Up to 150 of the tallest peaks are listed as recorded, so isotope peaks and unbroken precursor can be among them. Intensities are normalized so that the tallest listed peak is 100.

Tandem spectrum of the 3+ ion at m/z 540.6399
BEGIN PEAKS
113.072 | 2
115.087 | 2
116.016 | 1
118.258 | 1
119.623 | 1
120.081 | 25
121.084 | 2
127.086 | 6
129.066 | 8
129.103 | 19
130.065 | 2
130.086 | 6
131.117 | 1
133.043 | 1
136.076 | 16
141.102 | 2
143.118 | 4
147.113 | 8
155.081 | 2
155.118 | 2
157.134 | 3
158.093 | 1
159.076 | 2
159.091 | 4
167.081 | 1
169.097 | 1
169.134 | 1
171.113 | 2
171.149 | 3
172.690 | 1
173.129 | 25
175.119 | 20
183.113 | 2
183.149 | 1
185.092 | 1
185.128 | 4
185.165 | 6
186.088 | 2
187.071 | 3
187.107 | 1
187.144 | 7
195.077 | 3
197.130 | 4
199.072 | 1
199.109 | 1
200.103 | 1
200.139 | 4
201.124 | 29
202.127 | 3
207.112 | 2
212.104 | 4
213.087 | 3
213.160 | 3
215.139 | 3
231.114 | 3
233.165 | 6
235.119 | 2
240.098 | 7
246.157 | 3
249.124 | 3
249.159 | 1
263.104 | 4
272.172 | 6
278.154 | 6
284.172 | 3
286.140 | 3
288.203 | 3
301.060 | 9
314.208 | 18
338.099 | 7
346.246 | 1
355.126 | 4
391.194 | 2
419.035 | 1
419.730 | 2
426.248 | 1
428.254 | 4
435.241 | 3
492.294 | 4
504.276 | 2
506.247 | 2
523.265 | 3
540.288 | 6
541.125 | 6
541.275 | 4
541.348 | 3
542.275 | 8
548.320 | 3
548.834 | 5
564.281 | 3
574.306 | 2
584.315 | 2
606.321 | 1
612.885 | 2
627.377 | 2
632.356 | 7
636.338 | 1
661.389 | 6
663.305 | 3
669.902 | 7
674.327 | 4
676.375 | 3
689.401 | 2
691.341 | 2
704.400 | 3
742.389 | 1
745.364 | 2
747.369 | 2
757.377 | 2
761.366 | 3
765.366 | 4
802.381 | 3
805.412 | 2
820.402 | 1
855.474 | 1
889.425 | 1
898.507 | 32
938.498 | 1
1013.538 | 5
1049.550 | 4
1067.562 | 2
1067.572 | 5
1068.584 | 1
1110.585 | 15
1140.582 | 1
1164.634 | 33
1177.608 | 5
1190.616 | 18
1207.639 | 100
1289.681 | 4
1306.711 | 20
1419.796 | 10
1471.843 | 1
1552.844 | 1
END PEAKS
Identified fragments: {"175.119": "y1", "898.507": "y7", "1013.538": "y8", "1110.585": "y9", "1207.639": "y10", "1306.711": "y11", "1419.796": "y12", "201.124": "b2", "314.208": "b3", "158.093": "y1-NH3", "426.248": "y3-NH3", "1190.616": "y10-NH3", "1289.681": "y11-NH3", "183.113": "b2-H2O", "704.400": "b7-H2O", "173.129": "a2", "141.102": "int AP-CO", "159.076": "int DA-CO", "169.097": "int AP", "169.134": "int VP-CO", "185.092": "int PD-CO", "185.165": "int IV-CO", "187.071": "int DA", "197.130": "int VP", "213.087": "int PD", "213.160": "int IV", "202.127": "b2 M+1"}
Potential peptides:
1. SLIVPPDAPMRPK(+43.01)R [tentative]
Measured neutral mass: 1618.898 Da

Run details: The material is from Enterobacter cloacae. Conditions of this sample: strain: ATCC 23355; material: cell lysate; extract: streptavidin enrichment of click-labelled proteins. Peptides were produced with trypsin as the protease. Instrument | Q Exactive Plus. Fragment m/z values are singly charged equivalents where a charge could be assigned, and as recorded otherwise.